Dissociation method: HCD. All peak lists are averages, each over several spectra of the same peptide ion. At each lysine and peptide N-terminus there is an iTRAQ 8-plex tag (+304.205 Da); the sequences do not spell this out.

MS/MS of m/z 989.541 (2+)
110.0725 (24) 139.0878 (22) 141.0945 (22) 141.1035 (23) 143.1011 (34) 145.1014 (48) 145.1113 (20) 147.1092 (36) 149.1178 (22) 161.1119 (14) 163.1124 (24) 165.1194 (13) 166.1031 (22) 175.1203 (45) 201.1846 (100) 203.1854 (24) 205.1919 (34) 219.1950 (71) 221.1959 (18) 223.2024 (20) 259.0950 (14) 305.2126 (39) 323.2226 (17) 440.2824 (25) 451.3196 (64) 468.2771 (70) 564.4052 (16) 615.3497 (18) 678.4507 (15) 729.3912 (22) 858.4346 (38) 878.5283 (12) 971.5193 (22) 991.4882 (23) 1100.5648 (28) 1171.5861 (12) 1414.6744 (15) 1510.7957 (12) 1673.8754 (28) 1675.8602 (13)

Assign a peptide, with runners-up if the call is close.
YFNELEAENIK - 99%

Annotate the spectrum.
* 451.3196 = y1
* 564.4052 = y2
* 678.4507 = y3
* 878.5283 = y5
* 1510.7957 = y10
* 468.2771 = b1
* 615.3497 = b2
* 729.3912 = b3
* 858.4346 = b4
* 971.5193 = b5
* 1100.5648 = b6
* 1171.5861 = b7
* 1414.6744 = b9
* 440.2824 = a1
* 305.2126 = intact tag

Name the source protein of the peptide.
Glucosamine-6-phosphate deaminase (nagB, P0A759), residues 254 to 264.

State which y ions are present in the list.
y1, y2, y3, y5 and y10.

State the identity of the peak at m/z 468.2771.
That's b1 at m/z 468.2771, in other words the first residue (Y), charge 1+.